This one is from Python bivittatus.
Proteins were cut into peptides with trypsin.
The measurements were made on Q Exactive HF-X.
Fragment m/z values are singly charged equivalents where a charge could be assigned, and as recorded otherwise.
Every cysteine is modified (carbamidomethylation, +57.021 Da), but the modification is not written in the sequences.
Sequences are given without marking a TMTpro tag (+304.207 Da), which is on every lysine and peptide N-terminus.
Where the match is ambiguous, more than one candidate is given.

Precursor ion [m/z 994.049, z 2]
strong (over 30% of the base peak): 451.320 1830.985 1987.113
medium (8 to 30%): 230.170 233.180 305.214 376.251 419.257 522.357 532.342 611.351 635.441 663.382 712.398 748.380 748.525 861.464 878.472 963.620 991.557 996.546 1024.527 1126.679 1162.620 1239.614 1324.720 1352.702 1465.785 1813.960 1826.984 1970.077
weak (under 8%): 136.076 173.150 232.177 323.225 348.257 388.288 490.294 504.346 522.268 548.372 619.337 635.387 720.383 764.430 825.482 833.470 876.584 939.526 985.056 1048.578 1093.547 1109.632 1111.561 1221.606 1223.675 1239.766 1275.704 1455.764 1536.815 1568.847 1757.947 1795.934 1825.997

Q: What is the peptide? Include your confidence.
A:
- NLMTNLGNLTCK (near certain)

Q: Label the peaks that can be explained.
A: 451.32 y1, 611.35 y2, 712.40 y3, 825.48 y4, 939.53 y5, 996.55 y6, 1109.63 y7, 1223.68 y8, 1324.72 y9, 1455.76 y10, 1568.85 y11, 419.26 b1, 532.34 b2, 663.38 b3, 764.43 b4, 878.47 b5, 991.56 b6, 1048.58 b7, 1162.62 b8, 1275.70 b9, 504.35 a2, 635.39 a3, 305.21 tag ion

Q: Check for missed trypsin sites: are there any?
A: Missed cleavages: none.